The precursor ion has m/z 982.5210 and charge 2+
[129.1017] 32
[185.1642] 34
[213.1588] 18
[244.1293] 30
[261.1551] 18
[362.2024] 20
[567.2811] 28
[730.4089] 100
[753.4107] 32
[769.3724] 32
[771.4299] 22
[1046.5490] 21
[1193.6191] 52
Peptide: VISDDKLFGGTTPGTITNK
P(correct): 90%
Chemical formula: C86H142N22O30 | Share of listed intensity explained: 86% | Taxon: Arabidopsis thaliana
Fragment matches: {"y2+": 261.1551, "y3+": 362.2024, "y7+": 730.4089, "y11+": 1046.5490, "y12+": 1193.6191, "b2+": 213.1588, "b7+": 771.4299, "y1-H2O+": 129.1017, "y2-NH3+": 244.1293, "b7-H2O+": 753.4107, "a2+": 185.1642}

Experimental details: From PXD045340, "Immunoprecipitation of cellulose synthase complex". The biological source of the sample is Arabidopsis thaliana. Recorded for this sample: material: seedlings; genotype: expressing LTi6b-GFP; treatment: control bait LTi6b-GFP; time: 10 days old; extract: GFP-Trap immunoprecipitation, on-bead trypsin digest. The sample was digested using trypsin. Mass spectrometer Q Exactive, fragmentation HCD.